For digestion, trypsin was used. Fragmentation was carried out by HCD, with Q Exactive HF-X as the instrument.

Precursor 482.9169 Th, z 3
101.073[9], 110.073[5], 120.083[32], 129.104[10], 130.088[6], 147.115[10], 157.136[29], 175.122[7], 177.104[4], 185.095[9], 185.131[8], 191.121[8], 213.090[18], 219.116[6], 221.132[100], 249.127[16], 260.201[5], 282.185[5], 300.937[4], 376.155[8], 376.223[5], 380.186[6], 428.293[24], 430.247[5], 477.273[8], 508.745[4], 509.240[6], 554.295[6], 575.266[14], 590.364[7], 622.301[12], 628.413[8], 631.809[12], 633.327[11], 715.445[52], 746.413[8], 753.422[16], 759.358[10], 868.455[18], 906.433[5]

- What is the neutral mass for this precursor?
  A neutral mass of 1445.729 Da follows from (m/z − 1.00728) × 3.

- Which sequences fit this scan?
  * ALIDQFHGNFER (99%)

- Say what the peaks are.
  175.12 is y1+ +R, 622.30 is y5+, 759.36 is y6+ +H, 380.19 is y6++, 906.43 is y7+ +F, 575.27 is y9++ +DQ, 631.81 is y10++ +I, 185.13 is b2+ +AL, 508.75 is y8-H2O++, 509.24 is y8-NH3++, 157.14 is a2+, 101.07 is imm(Q), 110.07 is imm(H), 120.08 is imm(F)

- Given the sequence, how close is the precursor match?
  Calculation gives m/z 482.9090, hence an error of +16.4 ppm.

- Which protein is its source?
  MarR family transcriptional regulator (BTBSAS_10050, A0A1D2LLG5, Brochothrix thermosphacta), residues 106 to 117.

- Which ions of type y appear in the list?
  y1, y5, y6, y7, y9 and y10.

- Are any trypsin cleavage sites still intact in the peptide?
  Missed cleavages: none.